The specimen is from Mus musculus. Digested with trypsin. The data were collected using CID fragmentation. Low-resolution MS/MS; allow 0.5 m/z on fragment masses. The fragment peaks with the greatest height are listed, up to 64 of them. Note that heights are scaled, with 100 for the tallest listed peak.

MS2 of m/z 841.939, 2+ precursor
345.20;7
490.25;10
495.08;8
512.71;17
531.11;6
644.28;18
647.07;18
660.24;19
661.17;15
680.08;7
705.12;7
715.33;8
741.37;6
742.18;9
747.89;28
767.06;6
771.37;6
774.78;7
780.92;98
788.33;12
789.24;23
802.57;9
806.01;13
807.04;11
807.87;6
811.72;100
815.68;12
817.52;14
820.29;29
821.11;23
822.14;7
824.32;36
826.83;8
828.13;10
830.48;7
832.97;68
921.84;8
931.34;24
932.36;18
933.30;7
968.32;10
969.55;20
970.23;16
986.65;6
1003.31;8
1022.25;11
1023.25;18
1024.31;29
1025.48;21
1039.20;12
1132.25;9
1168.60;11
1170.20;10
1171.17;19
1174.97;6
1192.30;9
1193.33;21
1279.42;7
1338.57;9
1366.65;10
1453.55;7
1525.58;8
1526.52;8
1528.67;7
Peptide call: [TMT6plex]-DWLASTFTQQTR
Chance of being right: 90%
Monoisotopic mass: 1681.8627 Da
Bonds covered: 6 of 11
Protein match: Dual specificity calcium/calmodulin-dependent 3',5'-cyclic nucleotide phosphodiesterase 1B (Pde1b, Q01065)
Taxon: Mus musculus
Measured neutral mass: 1681.863 Da
Stretches of unproven order: T6-Q9, Q10-R12
Interpreted peaks: 968.32 [y8] | 1338.57 [y11] | 345.20 [b1] | 531.11 [b2] | 644.28 [b3] | 715.33 [b4] | 802.57 [b5] | 1279.42 [b9] | 832.97 [precursor-H2O++]